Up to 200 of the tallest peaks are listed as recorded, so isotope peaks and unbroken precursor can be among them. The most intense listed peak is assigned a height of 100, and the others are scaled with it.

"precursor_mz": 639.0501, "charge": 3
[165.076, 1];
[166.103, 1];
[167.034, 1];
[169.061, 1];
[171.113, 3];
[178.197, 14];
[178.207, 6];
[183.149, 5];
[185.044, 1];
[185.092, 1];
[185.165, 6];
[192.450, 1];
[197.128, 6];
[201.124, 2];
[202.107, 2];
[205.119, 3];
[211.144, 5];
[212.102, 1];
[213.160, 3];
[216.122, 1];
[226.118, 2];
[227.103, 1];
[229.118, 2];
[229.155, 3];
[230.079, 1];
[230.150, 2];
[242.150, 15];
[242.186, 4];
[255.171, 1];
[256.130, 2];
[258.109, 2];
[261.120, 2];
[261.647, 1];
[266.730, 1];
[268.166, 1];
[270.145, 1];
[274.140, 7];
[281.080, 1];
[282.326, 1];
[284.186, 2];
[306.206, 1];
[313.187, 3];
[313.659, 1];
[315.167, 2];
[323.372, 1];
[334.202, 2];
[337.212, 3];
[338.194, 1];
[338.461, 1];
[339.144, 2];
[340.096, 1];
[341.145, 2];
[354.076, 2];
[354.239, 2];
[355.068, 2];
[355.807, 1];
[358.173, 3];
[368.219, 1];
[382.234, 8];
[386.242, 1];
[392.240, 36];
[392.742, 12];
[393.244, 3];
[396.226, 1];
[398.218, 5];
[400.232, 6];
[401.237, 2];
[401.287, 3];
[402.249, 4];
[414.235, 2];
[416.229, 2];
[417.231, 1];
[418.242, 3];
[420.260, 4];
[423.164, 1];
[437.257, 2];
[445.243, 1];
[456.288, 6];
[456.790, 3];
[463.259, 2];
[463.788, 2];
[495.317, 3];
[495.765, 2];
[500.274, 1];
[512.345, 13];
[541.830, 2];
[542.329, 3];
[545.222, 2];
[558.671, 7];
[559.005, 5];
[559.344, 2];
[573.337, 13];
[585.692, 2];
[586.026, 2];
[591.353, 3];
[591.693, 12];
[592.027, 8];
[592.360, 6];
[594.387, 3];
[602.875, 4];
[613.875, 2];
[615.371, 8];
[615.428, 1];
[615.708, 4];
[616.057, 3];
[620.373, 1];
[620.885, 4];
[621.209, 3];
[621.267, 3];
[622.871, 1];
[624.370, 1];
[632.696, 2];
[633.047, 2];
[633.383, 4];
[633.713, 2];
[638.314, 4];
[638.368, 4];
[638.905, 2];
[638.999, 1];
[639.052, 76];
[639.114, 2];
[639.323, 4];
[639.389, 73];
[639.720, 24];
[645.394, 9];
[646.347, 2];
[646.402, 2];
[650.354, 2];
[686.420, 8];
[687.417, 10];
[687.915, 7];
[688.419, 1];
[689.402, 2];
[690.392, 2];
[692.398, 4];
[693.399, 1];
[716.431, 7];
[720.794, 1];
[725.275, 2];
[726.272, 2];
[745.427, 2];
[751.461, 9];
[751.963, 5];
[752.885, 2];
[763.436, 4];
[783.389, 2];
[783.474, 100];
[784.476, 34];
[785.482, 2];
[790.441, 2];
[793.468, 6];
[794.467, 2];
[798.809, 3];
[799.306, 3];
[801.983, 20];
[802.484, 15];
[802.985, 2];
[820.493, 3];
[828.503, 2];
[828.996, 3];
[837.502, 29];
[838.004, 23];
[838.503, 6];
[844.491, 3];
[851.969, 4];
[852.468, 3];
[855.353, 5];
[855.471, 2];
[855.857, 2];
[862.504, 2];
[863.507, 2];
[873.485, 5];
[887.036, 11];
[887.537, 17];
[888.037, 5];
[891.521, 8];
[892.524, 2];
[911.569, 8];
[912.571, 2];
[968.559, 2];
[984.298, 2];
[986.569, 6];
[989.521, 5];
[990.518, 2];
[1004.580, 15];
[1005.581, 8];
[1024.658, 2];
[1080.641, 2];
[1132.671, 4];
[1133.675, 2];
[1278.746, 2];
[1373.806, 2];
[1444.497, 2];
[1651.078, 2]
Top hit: AAVATKFTTLKPLGDRIL
Confidence: 99%
Modifications: none
Elemental formula: C88H151N23O24
Monoisotopic mass: 1914.1302 Da
Matched intensity: 68%
Cleavages seen: 13 of 17
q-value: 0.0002
Source protein: 20 kDa chaperonin, chloroplastic (LOC112272809, A9U501)
Protein positions: 55-72
Species: Physcomitrium patens
Observed mass: 1914.128 Da
Order taken from the database: G14-D15, R16-L18
Interpreted peaks: int. AV (171.113), int. PL-CO (183.149), int. PL (211.144), int. TK (230.150), b3 (242.150), int. LK (242.186), int. PLG (268.166), b4 (313.187), a5 (386.242), y7++ (392.240), y7++ M+1 (392.742), y7++ M+2 (393.244), b5-H2O (396.226), y3 (401.287), b5 (414.235), y8++ (456.288), y8++ M+1 (456.790), int. FTTL (463.259), b6 (542.329), y15+++ (558.671), y15+++ M+1 (559.005), y15+++ M+2 (559.344), y5 (573.337), y16+++ (591.693), y16+++ M+1 (592.027), y16+++ M+2 (592.360), y11++ (613.875), b12++ (615.371), precursor-H2O+++ (633.047), precursor+++ (639.052), precursor+++ M+1 (639.389), precursor+++ M+2 (639.720), y6 (686.420), y12++ (687.417), y12++ M+1 (687.915), y12++ M+2 (688.419), b7 (689.402), y13++ (751.461), y13++ M+1 (751.963), y7 (783.474), y7 M+1 (784.476), y7 M+2 (785.482), b8 (790.441), y14-NH3++ (793.468), y14++ (801.983), y14++ M+1 (802.484), y14++ M+2 (802.985), y15-H2O++ (828.503), y15-NH3++ (828.996), y15++ (837.502), y15++ M+1 (838.004), y15++ M+2 (838.503), b9-H2O (873.485), y16++ (887.036), y16++ M+1 (887.537), y16++ M+2 (888.037), y8 (911.569), y8 M+1 (912.571), b10-H2O (986.569), b10 (1004.580), b10 M+1 (1005.581), y9 (1024.658), b11 (1132.671), b11 M+1 (1133.675), y12 (1373.806)

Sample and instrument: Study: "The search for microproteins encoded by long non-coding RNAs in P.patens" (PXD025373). Species of origin: Physcomitrium patens. Endogenous peptide extraction as described previously; LC-MS/MS on a Q Exactive HF. Sample details: material: gametophore; extract: endogenous peptides. Prep note: protease digestion skipped. Fragmentation was carried out by HCD, with Q Exactive HF as the instrument.